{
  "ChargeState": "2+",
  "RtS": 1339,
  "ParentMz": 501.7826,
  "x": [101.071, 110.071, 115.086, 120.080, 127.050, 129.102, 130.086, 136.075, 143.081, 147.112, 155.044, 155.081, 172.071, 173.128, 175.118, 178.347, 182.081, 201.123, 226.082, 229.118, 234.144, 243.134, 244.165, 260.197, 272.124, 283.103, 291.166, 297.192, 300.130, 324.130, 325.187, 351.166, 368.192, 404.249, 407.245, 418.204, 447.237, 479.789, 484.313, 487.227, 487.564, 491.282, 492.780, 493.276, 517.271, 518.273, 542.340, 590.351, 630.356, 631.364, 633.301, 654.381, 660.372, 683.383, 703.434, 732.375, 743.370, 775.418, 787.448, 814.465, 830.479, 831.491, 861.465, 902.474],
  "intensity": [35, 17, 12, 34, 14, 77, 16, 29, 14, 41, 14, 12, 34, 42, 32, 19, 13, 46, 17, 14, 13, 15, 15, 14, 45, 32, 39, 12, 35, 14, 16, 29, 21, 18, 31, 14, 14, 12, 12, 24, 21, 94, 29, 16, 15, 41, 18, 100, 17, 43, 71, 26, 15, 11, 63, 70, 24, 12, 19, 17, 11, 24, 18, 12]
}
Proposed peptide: GNQLVSLGSK (confidence 99%)
Bond coverage: 8 of 9 | From protein: Glutathione S-transferase F7 (GSTF7, Q9SRY5) | Measured neutral mass: 1001.551 Da | Order not fixed by the main ion series: G1-N2
Peak identities: 101.07 imm Q, 129.10 y1-H2O, 130.09 y1-NH3, 147.11 y1, 155.04 b2-NH3, 172.07 b2, 234.14 y2, 283.10 b3-NH3, 291.17 y3, 300.13 b3, 404.25 y4, 407.25 y8-H2O++, 491.28 y5, 492.78 parent-H2O++, 590.35 y6, 703.43 y7, 814.47 y8-NH3, 831.49 y8

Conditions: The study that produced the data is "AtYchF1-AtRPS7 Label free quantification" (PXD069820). Organism: Arabidopsis thaliana. The proteins were cleaved with trypsin. The peptide ions were fragmented by HCD; the mass spectrometer was Orbitrap Fusion Lumos.